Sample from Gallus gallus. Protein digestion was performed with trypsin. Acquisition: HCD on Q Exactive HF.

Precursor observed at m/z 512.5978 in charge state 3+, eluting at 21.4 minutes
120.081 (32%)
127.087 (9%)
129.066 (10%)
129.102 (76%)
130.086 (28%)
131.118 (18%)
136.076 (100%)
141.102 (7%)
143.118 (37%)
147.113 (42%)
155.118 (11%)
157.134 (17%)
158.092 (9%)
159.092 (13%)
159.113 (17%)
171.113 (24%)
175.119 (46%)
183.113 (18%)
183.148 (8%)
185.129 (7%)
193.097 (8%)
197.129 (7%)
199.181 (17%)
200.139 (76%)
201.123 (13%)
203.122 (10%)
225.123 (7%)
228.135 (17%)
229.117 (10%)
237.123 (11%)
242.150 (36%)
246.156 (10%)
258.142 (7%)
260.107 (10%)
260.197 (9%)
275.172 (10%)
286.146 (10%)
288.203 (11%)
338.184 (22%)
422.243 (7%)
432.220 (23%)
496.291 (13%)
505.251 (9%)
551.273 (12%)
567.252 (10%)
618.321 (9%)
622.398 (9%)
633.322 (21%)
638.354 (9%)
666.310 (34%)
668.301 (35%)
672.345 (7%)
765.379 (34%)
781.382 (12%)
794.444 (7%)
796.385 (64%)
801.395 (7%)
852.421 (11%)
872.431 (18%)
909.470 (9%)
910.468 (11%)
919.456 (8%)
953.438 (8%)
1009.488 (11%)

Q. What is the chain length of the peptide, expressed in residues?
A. Number of residues: 13.

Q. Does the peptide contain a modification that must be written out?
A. No modification to report.

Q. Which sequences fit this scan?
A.
- IQVWHAEHSGMLK (99%)

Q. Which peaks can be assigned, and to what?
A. 129.102 y1-H2O; 130.086 y1-NH3; 147.113 y1; 159.092 imm. W; 225.123 b2-NH3; 242.150 b2; 260.197 y2; 432.220 y11^3; 505.251 y9^2; 672.345 y6; 801.395 y7; 872.431 y8; 1009.488 y9